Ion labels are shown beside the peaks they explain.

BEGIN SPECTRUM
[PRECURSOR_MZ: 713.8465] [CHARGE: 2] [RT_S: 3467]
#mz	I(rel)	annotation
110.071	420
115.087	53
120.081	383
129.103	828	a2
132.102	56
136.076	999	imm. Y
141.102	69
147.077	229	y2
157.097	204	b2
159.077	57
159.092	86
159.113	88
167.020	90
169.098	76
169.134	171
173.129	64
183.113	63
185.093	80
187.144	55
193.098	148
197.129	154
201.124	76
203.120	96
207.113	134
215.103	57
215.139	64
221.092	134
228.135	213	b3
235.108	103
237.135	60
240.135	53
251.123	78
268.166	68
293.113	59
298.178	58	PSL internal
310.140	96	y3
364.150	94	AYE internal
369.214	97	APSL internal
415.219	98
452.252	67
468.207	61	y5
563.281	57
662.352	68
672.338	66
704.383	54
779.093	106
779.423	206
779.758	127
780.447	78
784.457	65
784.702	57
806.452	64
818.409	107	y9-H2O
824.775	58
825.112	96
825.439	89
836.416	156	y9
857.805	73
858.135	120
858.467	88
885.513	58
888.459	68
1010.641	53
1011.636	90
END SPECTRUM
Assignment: GVAYEAPSLATGYGA 99%
Theoretical neutral mass: 1425.6776 Da; Precursor mass error: +0.6 ppm; Share of listed intensity explained: 39%; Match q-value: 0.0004; From protein: Proteasome subunit beta type-4 (PSMB4, P28070); Location: 174-188; Taxon: Homo sapiens

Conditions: Organisms in this study: Escherichia coli and Homo sapiens. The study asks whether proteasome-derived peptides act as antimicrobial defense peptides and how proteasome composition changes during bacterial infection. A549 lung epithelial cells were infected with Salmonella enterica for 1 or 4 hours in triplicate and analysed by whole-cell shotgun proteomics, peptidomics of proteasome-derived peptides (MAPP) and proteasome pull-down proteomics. Recorded for this sample: strain: A549; material: cells. Undigested sample; no protease applied. Instrument = Orbitrap Exploris 480; fragmentation = HCD.